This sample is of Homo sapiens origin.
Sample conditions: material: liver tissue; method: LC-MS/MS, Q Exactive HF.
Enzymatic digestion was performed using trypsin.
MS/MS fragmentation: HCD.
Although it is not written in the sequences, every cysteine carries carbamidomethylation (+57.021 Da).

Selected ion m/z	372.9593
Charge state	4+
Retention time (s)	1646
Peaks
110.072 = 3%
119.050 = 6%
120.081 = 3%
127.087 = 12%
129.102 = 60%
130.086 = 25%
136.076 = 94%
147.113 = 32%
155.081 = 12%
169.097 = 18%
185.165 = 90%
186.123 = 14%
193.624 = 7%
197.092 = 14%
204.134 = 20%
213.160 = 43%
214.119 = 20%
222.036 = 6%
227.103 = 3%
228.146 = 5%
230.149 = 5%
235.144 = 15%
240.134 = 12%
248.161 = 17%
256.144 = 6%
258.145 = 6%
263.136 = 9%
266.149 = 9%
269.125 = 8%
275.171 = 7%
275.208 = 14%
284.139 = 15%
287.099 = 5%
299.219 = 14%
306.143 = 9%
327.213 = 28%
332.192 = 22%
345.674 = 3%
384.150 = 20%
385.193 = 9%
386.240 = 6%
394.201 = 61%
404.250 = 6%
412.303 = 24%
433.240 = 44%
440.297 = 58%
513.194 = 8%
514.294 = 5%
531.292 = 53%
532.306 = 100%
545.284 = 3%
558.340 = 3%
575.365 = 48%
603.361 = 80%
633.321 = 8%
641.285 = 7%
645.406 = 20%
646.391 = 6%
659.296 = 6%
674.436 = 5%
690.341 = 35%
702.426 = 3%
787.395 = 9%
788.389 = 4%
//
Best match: RAVLYVPGNDEKK, high, 99%
Mods: none
Monoisotopic mass: 1487.8096 Da
Precursor mass error: -1.0 ppm
Matched intensity: 52%
Cleavages seen: 10 of 12
Protein match: Citramalyl-CoA lyase, mitochondrial (CLYBL, Q8N0X4)
Observed mass: 1487.808 Da
Matched peaks: 129.102 y1-H2O+; 130.086 y1-NH3+; 136.076 immonium Y; 147.113 y1+; 193.624 y3-H2O++; 228.146 b2+; 263.136 y7+++; 269.125 internal PGN; 275.208 y2+; 287.099 internal GND; 299.219 a3+; 327.213 b3+; 345.674 y6++; 384.150 internal PGND; 385.193 y7-H2O++; 386.240 y3-H2O+; 394.201 y7++; 404.250 y3+; 412.303 a4+; 440.297 b4+; 513.194 internal PGNDE; 575.365 a5+; 603.361 b5+; 633.321 y5+; 641.285 internal PGNDEK; 674.436 a6+; 690.341 y6+; 702.426 b6+; 787.395 y7+